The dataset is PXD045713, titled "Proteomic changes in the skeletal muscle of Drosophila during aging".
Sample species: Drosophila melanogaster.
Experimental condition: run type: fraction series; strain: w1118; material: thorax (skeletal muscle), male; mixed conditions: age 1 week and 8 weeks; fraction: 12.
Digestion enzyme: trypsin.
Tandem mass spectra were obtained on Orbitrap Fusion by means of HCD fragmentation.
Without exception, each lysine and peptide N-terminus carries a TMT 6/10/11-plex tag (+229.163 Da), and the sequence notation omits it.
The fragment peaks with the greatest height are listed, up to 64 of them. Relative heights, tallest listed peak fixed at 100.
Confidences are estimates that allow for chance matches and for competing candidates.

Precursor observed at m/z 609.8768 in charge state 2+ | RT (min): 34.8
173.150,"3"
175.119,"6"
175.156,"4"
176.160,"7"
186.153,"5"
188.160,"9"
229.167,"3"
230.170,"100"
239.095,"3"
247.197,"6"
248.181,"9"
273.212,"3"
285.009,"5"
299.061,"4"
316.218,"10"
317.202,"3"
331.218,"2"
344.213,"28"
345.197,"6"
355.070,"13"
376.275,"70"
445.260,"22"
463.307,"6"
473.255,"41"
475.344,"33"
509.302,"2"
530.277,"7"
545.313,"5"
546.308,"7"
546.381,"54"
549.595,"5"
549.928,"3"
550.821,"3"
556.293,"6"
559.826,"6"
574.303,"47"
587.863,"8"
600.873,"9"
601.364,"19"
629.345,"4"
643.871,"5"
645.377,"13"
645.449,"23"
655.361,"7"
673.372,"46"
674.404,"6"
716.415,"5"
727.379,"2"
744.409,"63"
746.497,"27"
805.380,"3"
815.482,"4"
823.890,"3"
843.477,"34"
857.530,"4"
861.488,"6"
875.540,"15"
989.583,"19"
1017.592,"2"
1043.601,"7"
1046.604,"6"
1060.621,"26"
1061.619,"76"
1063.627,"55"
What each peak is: {"y1 +K": 376.275, "y2 +V": 475.344, "y3 +A": 546.381, "y4 +V": 645.449, "y5 +T": 746.497, "y6 +E": 875.540, "b1 +N": 344.213, "b2 +E": 473.255, "b3 +T": 574.303, "b4 +V": 673.372, "b5 +A": 744.409, "b6 +V": 843.477, "y6-H2O": 857.530, "b3-H2O": 556.293, "b4-H2O": 655.361, "b5-NH3": 727.379, "a1": 316.218, "a2": 445.260, "a3": 546.308, "a4": 645.377, "a5": 716.415, "a6": 815.482, "parent-H2O^2+": 600.873, "parent-NH3^2+": 601.364, "tag ion": 230.170}
Best hit: NETVAVK (0.99)
Modified residues: only the fixed ones
Theoretical neutral mass: 1217.7385 Da
Precursor error: +0.4 ppm
Explained intensity: 66%
Bond coverage: 6 of 6
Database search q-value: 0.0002